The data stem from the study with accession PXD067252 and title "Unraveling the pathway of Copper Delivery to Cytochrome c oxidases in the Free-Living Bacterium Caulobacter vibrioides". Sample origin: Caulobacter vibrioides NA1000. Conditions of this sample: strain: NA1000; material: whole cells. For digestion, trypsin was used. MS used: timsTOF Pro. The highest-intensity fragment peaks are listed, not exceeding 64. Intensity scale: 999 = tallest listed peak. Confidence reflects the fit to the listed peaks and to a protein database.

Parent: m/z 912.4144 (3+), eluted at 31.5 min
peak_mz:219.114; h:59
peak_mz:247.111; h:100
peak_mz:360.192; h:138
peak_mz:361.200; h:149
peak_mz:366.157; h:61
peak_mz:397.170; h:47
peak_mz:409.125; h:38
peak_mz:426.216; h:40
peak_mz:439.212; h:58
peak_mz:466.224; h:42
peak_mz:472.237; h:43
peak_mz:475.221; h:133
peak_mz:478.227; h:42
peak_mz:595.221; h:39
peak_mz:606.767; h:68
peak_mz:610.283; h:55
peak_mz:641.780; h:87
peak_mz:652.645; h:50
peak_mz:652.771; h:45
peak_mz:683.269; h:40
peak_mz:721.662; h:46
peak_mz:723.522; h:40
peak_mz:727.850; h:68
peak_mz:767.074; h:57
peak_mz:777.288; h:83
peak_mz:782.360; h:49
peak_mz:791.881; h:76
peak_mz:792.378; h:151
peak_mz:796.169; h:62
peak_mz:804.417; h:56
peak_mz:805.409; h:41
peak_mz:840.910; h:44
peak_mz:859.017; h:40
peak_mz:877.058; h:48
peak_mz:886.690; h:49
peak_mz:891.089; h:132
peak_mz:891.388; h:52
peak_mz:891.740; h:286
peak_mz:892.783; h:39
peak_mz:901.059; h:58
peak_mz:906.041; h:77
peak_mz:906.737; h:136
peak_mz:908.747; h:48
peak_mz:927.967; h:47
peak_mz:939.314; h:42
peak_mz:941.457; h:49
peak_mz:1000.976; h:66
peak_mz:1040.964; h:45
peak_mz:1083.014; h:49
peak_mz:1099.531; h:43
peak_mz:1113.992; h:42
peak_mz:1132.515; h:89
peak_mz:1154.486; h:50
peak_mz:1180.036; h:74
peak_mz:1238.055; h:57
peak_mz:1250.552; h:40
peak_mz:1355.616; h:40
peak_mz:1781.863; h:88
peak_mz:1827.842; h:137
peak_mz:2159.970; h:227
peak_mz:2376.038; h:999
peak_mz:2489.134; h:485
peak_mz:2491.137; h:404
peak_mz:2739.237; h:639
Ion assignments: 2376.038 (y22); 2489.134 (y23); 2159.970 (y20); 360.192 (b3); 906.737 (precursor-NH3(3+)); 475.221 (b4); 247.111 (b2); 1781.863 (y17); 219.114 (a2); 1154.486 (b10); 782.360 (y15-H2O(2+)); 941.457 (y8); 840.910 (y16(2+)); 1250.552 (y11-NH3)
Leading candidate: M[Oxidation]VLDTC[Carbamidomethyl]M[Oxidation]ATVGAVSNPDHMNQNLGK
How sure: strong, 90%
Not ruled out: none found
Modifications: oxidation on M1, carbamidomethylation on C6 and oxidation on M7
Elemental formula: C110H183N33O40S4
Precursor error: +1.1 ppm
Cleavages seen: 8 of 24
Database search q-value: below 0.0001